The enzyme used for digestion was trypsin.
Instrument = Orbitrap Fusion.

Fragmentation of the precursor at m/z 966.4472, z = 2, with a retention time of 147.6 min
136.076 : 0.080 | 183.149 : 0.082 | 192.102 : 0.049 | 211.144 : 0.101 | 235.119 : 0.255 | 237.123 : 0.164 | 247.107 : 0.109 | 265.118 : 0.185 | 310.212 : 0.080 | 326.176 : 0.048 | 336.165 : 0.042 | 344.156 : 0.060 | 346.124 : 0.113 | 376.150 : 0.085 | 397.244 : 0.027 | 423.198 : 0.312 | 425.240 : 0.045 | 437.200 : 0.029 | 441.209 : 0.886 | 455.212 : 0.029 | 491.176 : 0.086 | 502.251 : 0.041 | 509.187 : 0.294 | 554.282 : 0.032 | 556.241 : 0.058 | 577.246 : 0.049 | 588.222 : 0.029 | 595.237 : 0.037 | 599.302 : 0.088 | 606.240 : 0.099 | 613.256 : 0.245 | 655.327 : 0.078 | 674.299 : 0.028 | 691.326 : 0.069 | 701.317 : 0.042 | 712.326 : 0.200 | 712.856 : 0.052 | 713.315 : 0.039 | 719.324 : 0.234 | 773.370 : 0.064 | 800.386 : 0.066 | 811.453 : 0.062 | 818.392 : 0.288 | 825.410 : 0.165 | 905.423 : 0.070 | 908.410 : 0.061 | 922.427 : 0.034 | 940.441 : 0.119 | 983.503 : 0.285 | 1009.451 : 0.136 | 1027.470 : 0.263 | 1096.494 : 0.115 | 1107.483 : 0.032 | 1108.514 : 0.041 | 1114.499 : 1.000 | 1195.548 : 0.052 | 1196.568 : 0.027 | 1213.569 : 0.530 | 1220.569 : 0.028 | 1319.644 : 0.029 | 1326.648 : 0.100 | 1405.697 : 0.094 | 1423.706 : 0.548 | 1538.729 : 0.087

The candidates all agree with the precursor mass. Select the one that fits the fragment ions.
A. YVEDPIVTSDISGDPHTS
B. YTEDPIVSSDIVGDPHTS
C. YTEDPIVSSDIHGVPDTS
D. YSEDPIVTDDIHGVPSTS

YTEDPIVSSDIVGDPHTS, option B.

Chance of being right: 0.99
What each peak is:
y11: 1114.499
y4: 441.209
y14: 1423.706
y12: 1213.569
y4-H2O: 423.198
b4: 509.187
b7: 818.392
y10: 1027.470
PH internal: 235.119
y6: 613.256
b6: 719.324
y7: 712.326
b2: 265.118
y8: 825.410
a2: 237.123
y10-H2O: 1009.451
y9: 940.441
y11-H2O: 1096.494
TED internal: 346.124
b2-H2O: 247.107
PI internal: 211.144
y13: 1326.648
b5: 606.240
y14-H2O: 1405.697
PIVSSD internal: 599.302
y15: 1538.729
b4-H2O: 491.176
b3-H2O: 376.150
PI-CO internal: 183.149
imm(Y): 136.076
PIV internal: 310.212
b8: 905.423
a6: 691.326
b7-H2O: 800.386
y3: 344.156
y5: 556.241
y12-H2O: 1195.548
DPIV internal: 425.240
PHT internal: 336.165
b6-H2O: 701.317
y9-H2O: 922.427
b10: 1107.483
EDPI internal: 455.212
b12: 1319.644
b11: 1220.569
PIVS internal: 397.244